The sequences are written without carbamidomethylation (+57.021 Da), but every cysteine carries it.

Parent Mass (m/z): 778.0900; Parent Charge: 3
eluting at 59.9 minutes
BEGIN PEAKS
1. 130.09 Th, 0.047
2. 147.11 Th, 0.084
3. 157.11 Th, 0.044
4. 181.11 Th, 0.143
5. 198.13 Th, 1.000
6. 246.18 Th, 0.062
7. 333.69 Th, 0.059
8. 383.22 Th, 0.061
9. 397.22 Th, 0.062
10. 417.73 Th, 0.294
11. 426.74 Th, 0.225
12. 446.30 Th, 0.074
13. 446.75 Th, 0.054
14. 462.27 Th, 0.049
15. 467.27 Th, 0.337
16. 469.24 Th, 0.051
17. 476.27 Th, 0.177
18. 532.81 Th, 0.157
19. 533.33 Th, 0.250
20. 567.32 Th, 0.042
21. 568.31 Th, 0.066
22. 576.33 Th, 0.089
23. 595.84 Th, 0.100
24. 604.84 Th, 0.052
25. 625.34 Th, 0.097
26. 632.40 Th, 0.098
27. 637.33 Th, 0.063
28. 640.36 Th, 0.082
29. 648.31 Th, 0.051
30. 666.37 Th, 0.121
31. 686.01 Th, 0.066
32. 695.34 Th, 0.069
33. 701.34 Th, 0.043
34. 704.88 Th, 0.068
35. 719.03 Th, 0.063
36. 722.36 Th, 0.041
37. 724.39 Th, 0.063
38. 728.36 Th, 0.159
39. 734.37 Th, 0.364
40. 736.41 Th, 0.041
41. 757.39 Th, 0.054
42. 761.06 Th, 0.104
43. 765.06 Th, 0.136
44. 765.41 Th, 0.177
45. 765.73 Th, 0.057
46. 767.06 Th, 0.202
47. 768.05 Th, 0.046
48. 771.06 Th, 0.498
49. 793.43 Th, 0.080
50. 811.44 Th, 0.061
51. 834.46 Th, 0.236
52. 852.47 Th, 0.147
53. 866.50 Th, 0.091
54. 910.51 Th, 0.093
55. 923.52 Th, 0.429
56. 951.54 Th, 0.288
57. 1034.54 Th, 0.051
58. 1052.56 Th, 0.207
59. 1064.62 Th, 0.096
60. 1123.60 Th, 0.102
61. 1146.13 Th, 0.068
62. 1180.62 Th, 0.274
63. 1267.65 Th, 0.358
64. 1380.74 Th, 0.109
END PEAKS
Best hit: [+42.0106]-RPSGNLVSVLSGAEGSFVSSLVK (almost certain, 99%)
Mods: acetylation on the N-terminus; Elemental formula: C102H170N28O34; Error: +2.0 ppm; Matched intensity: 26%; Source protein: Regenerating islet-derived protein 3-alpha (REG3A, Q06141); Location: 71-93; Taxon: Homo sapiens; Precursor neutral mass: 2331.248 Da
Ions assigned: 147.11 -> y1; 246.18 -> y2; 446.30 -> y4; 533.33 -> y5; 632.40 -> y6; 866.50 -> y8; 923.52 -> y9; 1052.56 -> y10; 1123.60 -> y11; 1180.62 -> y12; 1267.65 -> y13; 1380.74 -> y14; 130.09 -> y1-NH3; 1034.54 -> y10-H2O; 568.31 -> b11-NH3(2+); 469.24 -> internal PSGNL

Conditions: The biological source of the sample is Homo sapiens. The peptides result from digestion with trypsin. The fragmentation method was HCD.